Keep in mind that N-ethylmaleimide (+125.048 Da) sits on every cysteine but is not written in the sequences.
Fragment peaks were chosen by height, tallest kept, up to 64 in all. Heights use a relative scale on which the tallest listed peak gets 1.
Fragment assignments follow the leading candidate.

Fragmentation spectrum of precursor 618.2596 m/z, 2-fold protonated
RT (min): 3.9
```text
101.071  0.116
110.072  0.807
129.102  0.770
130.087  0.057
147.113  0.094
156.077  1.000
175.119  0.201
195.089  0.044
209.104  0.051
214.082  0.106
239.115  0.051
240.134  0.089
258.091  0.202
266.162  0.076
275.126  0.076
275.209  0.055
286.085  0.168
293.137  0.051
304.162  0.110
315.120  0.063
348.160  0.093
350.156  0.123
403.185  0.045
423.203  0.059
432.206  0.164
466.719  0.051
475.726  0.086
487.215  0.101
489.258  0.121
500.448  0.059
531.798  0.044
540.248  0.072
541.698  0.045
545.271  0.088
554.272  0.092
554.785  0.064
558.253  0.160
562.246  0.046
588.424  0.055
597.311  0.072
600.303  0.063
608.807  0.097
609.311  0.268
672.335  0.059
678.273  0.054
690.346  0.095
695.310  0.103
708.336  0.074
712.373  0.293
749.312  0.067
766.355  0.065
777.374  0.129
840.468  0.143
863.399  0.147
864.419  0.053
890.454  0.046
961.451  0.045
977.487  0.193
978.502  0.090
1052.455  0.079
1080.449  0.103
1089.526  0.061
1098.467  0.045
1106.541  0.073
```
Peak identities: 156.077 y1+ +H; 293.137 y2+ +H; 350.156 y3+ +G; 487.215 y4+ +H; 558.253 y5+ +A; 695.310 y6+ +H; 348.160 y6++; 766.355 y7+ +A; 863.399 y8+ +P; 432.206 y8++; 475.726 y9++ +S; 286.085 b2+ +GC; 678.273 b6+; 749.312 b7+ +A; 1080.449 b10+ +HGH; 275.126 y2-H2O+; 466.719 y9-H2O++; 258.091 a2+; 1052.455 a10+; 195.089 int HG; 209.104 int AH; 403.185 int HAHG; 110.072 imm H
Match: GCSPAHAHGHH
Posterior probability: 99%
Mods: only the fixed ones | Monoisotopic mass: 1234.5050 Da | Mass error: -0.3 ppm | Explained intensity: 46% | Backbone bonds with an ion: 9 of 10 | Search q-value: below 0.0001 | Residues whose order the peaks leave open: G1-C2

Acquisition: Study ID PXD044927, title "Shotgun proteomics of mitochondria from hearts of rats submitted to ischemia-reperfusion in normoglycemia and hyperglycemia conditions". The sample analysed here came from Rattus norvegicus. The sample: material: cardiac mitochondria; treatment: ex vivo ischemia-reperfusion; medium: hyperglycemic Krebs-Henseleit buffer. The peptides come from proteins digested with trypsin. The measurements were made on Q Exactive HF.